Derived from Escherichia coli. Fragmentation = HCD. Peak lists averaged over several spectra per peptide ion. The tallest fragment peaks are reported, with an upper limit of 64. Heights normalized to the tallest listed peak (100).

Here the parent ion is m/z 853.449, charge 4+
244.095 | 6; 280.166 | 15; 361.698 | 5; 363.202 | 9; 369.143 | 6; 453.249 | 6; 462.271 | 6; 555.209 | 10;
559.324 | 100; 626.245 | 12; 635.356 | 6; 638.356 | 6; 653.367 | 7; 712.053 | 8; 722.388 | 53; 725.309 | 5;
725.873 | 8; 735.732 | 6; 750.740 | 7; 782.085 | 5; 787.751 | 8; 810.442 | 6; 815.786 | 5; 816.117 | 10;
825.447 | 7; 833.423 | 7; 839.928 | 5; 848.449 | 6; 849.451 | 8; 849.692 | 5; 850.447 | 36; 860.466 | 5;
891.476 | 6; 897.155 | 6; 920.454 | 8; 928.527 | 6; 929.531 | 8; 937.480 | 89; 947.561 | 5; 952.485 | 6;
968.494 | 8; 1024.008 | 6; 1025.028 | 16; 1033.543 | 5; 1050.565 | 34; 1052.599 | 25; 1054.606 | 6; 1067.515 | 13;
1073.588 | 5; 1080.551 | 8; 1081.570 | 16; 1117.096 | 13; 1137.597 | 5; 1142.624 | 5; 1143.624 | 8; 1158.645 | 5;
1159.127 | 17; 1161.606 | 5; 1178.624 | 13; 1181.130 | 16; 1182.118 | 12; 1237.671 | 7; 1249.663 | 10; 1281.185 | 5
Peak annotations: 363.202 y3; 462.271 y4; 559.324 y5; 280.166 y5^2+; 722.388 y6; 361.698 y6^2+; 850.447 y7; 937.480 y8; 1050.565 y9; 1178.624 y10; 1249.663 y11; 369.143 b4; 555.209 b6; 626.245 b7; 725.309 b8; 952.485 b10; 1067.515 b11; 725.873 b14^2+; 839.928 b16^2+; 968.494 b18^2+; 1025.028 b19^2+; 1081.570 b20^2+; 1117.096 b21^2+; 1181.130 b22^2+; 787.751 b22^3+; 1237.671 b23^2+; 825.447 b23^3+; 1281.185 b24^2+; 833.423 y7-NH3; 920.454 y8-NH3; 1033.543 y9-NH3; 1161.606 y10-NH3; 1137.597 precursor^3+; 244.095 internal GEG
Peptide call: Q(pyro)AGEGEAVKVDLNRPMKEILAQLSQYPVSTR
Certainty: firm
Modifications: cyclisation to pyroglutamate on Q1; Elemental formula: C148H244N42O48S; Calculated mass: 3409.7664 Da; Backbone bonds with an ion: 19 of 30; Protein's organism: Escherichia coli; Residues whose order the peaks leave open: Q1-E4, G5-E6, K9-V10, L12-R14, P15-M16, K17-E18, S29-R31